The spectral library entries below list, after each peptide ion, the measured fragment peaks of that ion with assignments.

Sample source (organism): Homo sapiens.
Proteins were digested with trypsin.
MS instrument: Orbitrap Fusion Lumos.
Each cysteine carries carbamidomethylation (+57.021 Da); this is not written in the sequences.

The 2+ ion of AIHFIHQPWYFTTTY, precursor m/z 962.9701
155.0926,"6"
157.1330,"11" (a2+)
159.0928,"6" (imm(W))
178.2221,"10"
182.0812,"11" (y1+)
183.1494,"9"
185.0918,"20" (int(TT-H2O))
200.0278,"6"
203.1026,"19" (int(TT))
256.1427,"11" (int(PW-CO))
265.1182,"11" (y2-H2O+)
266.1241,"17" (int(HQ))
283.1296,"40" (y2+)
284.1374,"21" (int(PW))
285.1340,"8" (int(HF))
286.1397,"8"
322.1871,"48" (b3+)
348.1563,"7"
424.2355,"15" (b7++)
447.2022,"19" (int(PWY))
449.2083,"10"
459.7398,"8"
465.2834,"12"
469.2549,"32" (b4+)
473.7344,"9"
526.2798,"10" (int(FIHQ))
530.2413,"8"
551.7991,"32"
554.3442,"8" (a5+)
565.7990,"33" (b9++)
582.3388,"29" (b5+)
594.2659,"10"
647.3317,"22" (b10++)
663.3333,"18"
691.3986,"9"
719.4019,"33" (b6+)
721.3664,"15"
736.4266,"16"
793.4268,"8"
830.4257,"11" (b7-NH3+)
847.4555,"100" (b7+)
879.0202,"11"
927.5446,"12"
954.5286,"9"
1059.5187,"11"
1062.6399,"22"
1063.6387,"36"
1064.6565,"10"
1099.5201,"11"
1130.5865,"16" (b9+)
1233.7509,"18"
1244.6266,"15"
1266.6954,"9"
1293.6632,"20" (b10+)
1294.6528,"22"
1360.8385,"12"
1361.7921,"18"
1432.8304,"18"
1440.7131,"16" (b11+)
Reliability: confident, 99%

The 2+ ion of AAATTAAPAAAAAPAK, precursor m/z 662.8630
120.0803,"12"
129.1017,"28" (y1-H2O+)
130.0858,"9" (y1-NH3+)
143.0810,"17" (b2+)
147.1123,"19" (y1+)
169.0966,"11" (int(AP))
173.0914,"8" (int(AT))
177.1017,"30"
185.0914,"6"
205.0967,"6"
214.1182,"17" (b3+)
226.1180,"9" (int(AAT-H2O))
240.1335,"10" (int(AAP))
244.1295,"8" (int(AAT))
256.1285,"12"
275.2073,"18"
285.1552,"9" (int(AAAA))
297.1550,"13" (b4-H2O+)
309.1546,"7"
311.1712,"12" (int(AAPA))
315.1646,"10" (b4+)
315.2027,"33" (y3+)
319.1404,"9"
327.1661,"9"
345.1780,"6" (int(AATT))
353.1819,"6"
368.1933,"7"
380.1930,"15"
382.2088,"15" (int(PAAAA))
384.2209,"7" (y9++)
386.2391,"16" (y4+)
398.2037,"20" (b5-H2O+)
404.2306,"10"
451.2309,"17"
452.2406,"8"
453.2459,"34" (int(PAAAAA))
457.2759,"8" (y5+)
469.2403,"16" (b6-H2O+)
487.2531,"8" (b6+)
522.2665,"7"
524.2806,"13"
528.3124,"7" (y6+)
532.2971,"7"
540.2757,"6" (b7-H2O+)
549.2650,"12"
560.8075,"14"
598.3545,"23"
645.3378,"10"
653.8492,"7"
655.3771,"28"
670.3334,"14"
727.3514,"14"
767.4399,"100" (y9+)
792.4365,"20"
838.4769,"41" (y10+)
893.4806,"23"
909.5144,"36" (y11+)
960.4541,"7"
1010.5599,"29" (y12+)
1050.4999,"17"
1063.6007,"6"
1111.6064,"11" (y13+)
1120.6086,"20"
1178.5840,"10"
Reliability: confident, 99%